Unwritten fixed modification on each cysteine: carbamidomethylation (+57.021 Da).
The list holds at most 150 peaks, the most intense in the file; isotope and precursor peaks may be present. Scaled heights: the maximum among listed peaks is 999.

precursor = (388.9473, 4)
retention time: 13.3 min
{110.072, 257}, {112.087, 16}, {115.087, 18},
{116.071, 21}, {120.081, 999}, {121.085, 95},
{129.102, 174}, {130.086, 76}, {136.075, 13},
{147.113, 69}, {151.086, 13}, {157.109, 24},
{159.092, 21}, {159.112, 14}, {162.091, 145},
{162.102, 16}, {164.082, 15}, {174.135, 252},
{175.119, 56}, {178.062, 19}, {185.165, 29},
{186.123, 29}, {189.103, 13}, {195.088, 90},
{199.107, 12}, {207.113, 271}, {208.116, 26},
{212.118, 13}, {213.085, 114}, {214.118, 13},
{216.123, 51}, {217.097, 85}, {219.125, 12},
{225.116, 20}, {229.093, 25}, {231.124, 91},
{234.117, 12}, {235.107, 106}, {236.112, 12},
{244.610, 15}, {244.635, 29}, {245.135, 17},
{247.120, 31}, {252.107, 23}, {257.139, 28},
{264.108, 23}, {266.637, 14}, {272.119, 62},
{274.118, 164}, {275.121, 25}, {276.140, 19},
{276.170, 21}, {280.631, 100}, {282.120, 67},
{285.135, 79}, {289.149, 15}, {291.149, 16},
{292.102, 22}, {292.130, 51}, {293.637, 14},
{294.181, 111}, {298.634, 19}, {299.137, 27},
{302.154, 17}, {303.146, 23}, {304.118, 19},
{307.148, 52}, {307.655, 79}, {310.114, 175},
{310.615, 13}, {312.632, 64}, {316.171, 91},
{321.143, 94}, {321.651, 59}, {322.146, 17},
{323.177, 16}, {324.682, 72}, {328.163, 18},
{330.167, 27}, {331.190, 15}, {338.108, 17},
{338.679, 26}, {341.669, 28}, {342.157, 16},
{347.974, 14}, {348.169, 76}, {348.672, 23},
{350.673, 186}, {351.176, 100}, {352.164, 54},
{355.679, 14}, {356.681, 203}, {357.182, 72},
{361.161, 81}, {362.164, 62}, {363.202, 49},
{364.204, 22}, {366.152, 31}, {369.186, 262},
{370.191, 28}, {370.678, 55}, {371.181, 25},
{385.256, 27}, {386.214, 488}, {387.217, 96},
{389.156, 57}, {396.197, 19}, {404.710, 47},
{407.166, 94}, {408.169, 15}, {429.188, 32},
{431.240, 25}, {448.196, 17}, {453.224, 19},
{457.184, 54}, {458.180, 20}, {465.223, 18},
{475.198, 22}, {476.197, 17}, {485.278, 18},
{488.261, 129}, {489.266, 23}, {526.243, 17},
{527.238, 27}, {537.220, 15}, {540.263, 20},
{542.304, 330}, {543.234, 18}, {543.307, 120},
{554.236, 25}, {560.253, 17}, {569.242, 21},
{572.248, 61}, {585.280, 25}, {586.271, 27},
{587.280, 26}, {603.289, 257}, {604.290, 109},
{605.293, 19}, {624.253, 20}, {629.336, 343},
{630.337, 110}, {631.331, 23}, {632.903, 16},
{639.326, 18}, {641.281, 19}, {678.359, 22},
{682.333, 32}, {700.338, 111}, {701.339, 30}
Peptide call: M[Oxidation]KHNNVIPN[Deamidated]GHFK [98%]
Elemental formula: C68H105N21O19S | Calculated mass: 1551.7616 Da | Error: -1.0 ppm | Matched intensity: 38% | Backbone bonds with an ion: 10 of 12 | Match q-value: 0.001 | Neutral mass: 1551.760 Da
Ions assigned:
147.113  y1
294.181  y2
431.240  y3
216.123  y3²⁺
488.261  y4
244.635  y4²⁺
603.289  y5
700.338  y6
350.673  y6²⁺
234.117  y6³⁺
639.326  y11²⁺
276.140  b2
527.238  b4
641.281  b5
321.143  b5²⁺
370.678  b6²⁺
129.102  y1-H2O
130.086  y1-NH3
276.170  y2-H2O
293.637  y5-NH3²⁺
342.157  y6-NH3²⁺
624.253  b5-NH3
312.632  b5-NH3²⁺
310.114  internal N[Deamidated]GH
328.163  internal NNV
366.152  internal HNN
407.166  internal PN[Deamidated]GH
457.184  internal N[Deamidated]GHF
465.223  internal HNNV
554.236  internal PN[Deamidated]GHF
110.072  immonium H
120.081  immonium F
121.085  immonium F iso1
245.135  y4²⁺ iso1
351.176  y6²⁺ iso1
371.181  b6²⁺ iso1
408.169  internal PN[Deamidated]GH iso1
489.266  y4 iso1
604.290  y5 iso1
605.293  y5 iso2
701.339  y6 iso1

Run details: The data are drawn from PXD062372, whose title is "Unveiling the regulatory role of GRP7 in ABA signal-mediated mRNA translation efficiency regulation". organism=Arabidopsis thaliana. Anti-FLAG immunoprecipitation from three-day-old seedlings; elution in SDS buffer, Coomassie gel, in-gel DTT reduction, iodoacetamide alkylation, trypsin digestion, acetonitrile peptide extraction; nanoLC-MS/MS on Q Exactive. Digested with trypsin. For these spectra the fragmentation method was HCD.